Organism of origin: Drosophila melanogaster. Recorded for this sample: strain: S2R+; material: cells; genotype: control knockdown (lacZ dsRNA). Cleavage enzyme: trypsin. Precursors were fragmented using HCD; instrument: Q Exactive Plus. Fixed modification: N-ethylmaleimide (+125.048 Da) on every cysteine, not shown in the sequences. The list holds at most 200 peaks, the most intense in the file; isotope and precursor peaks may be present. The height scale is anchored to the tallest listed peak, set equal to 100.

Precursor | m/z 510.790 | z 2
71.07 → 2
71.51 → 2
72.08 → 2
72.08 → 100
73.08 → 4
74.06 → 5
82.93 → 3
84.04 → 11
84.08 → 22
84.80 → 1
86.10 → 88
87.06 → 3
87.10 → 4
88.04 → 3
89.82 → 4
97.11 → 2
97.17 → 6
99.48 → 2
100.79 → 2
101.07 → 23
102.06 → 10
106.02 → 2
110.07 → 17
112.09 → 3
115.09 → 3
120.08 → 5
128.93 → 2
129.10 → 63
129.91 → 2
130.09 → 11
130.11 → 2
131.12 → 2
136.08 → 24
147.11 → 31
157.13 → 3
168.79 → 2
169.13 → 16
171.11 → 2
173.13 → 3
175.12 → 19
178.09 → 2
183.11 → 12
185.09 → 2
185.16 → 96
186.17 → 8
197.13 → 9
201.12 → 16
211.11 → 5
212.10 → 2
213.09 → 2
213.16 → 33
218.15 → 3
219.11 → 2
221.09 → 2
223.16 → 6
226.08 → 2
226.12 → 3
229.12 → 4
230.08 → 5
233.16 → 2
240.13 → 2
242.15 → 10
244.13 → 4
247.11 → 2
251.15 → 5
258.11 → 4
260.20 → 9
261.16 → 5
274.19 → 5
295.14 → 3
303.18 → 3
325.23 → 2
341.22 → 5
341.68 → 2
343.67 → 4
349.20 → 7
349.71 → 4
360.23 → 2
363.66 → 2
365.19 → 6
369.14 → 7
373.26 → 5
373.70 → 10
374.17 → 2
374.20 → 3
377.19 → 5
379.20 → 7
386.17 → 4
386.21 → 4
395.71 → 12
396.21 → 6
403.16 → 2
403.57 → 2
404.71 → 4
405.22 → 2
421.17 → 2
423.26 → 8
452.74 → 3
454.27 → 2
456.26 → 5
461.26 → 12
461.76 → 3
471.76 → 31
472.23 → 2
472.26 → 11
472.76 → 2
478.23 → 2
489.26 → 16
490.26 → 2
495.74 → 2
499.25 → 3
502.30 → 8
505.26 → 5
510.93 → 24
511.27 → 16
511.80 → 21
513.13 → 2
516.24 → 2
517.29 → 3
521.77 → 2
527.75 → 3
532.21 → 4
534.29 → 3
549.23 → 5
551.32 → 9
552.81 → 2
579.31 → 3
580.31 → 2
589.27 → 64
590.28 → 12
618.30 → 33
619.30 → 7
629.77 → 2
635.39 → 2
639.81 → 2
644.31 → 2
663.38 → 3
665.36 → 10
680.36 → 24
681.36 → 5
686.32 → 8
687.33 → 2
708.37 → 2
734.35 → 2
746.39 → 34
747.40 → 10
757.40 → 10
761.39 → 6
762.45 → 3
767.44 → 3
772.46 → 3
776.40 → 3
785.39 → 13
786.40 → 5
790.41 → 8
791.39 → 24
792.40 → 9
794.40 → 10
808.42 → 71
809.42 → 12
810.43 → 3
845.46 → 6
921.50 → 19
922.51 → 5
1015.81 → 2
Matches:
- VLQEQYIK (secure, 99%)
Modifications: none; Cleavages seen: 7 of 7; Measured neutral mass: 1019.565 Da
Fragment assignments:
147.11,y1
260.20,y2
423.26,y3
551.32,y4
680.36,y5
808.42,y6
404.71,y6²⁺
921.50,y7
461.26,y7²⁺
213.16,b2
341.22,b3
129.10,y1-H2O
130.09,y1-NH3
534.29,y4-NH3
790.41,y6-H2O
791.39,y6-NH3
395.71,y6-H2O²⁺
452.74,y7-NH3²⁺
580.31,b5-H2O
185.16,a2
242.15,int(LQ)
258.11,int(QE)
386.17,int(QEQ)
403.16,int(EQY-H2O)
405.22,int(QYI)
421.17,int(EQY)
499.25,int(LQEQ)
549.23,int(QEQY)
72.08,imm(V)
84.04,imm(E-H2O)
84.08,imm(K-NH3)
86.10,imm(L/I)
101.07,imm(Q)
102.06,imm(E)
136.08,imm(Y)
73.08,imm(V) M+1
87.10,imm(L/I) M+1
130.11,y1-H2O M+1
186.17,a2 M+1
396.21,y6-H2O²⁺ M+1
461.76,y7²⁺ M+1
681.36,y5 M+1
792.40,y6-NH3 M+1
809.42,y6 M+1
810.43,y6 M+2
922.51,y7 M+1
Probably mixed in: EVEYEVVR, 2+, precursor 511.76. Ions: y1 175.12, b2 229.12, y2 274.19, y3 373.26, y4 502.30, y5 665.36, y6 794.40